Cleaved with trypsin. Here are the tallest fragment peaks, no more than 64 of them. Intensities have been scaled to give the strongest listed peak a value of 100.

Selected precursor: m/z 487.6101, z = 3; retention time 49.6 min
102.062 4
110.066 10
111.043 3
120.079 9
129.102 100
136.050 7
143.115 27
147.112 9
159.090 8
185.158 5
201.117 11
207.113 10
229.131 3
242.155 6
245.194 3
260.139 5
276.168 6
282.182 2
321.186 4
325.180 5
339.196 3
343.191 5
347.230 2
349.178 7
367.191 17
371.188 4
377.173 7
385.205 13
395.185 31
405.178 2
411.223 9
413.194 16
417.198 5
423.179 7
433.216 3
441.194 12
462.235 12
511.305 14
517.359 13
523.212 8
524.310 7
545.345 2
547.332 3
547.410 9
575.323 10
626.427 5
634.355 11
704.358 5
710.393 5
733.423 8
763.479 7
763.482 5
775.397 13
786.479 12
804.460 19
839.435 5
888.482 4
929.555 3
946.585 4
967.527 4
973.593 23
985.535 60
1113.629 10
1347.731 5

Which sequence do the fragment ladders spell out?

For the precursor at m/z 487.6101 in charge state 3+, the neutral mass is 1459.808 Da.

Start at 19.018 (water plus a proton) and follow the y series from the C-terminus:
y1 147.112: +128.094 = K
y3 462.235: +315.123 = tentatively E + W, order unknown
y4 575.323: +113.088 = L/I
y5 704.358: +129.035 = E
y6 775.397: +71.039 = A
y7 888.482: +113.085 = L/I
y8 985.535: +97.053 = P
y9 1113.629: +128.094 = K
y11 1347.731: +234.102 = tentatively A + Y, or F + S, or H + P, order unknown
Delta mass, final y ion to intact peptide (MH+): 113.08 = L/I

Result: L(234.102 Da)KPLAEL(315.123 Da)K, incomplete where a mass is shown. L is written for L/I.

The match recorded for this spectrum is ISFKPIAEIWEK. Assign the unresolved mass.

SF weighs 234.100, for the gap of 234.102.
WE weighs 315.122, for the gap of 315.123.
The whole peptide comes to 1459.808 Da, against 1459.808 measured.

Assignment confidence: high
Explained peaks: y1 +K = 147.112 | y3 +WE = 462.235 | y4 +I = 575.323 | y5 +E = 704.358 | y6 +A = 775.397 | y7 +I = 888.482 | y8 +P = 985.535 | y9 +K = 1113.629 | y11 +SF = 1347.731 | y1-H2O = 129.102 | y8-H2O = 967.527 | internal PIA = 282.182 | internal PIAE = 411.223 | internal PIAEI = 524.310 | F immonium = 120.079 | W immonium = 159.090
Likely co-fragmented peptide: AVAVWTLSK/2 at m/z 487.79, with y3 = 347.230 | y5 = 634.355 | y6 = 733.423 | y7 = 804.460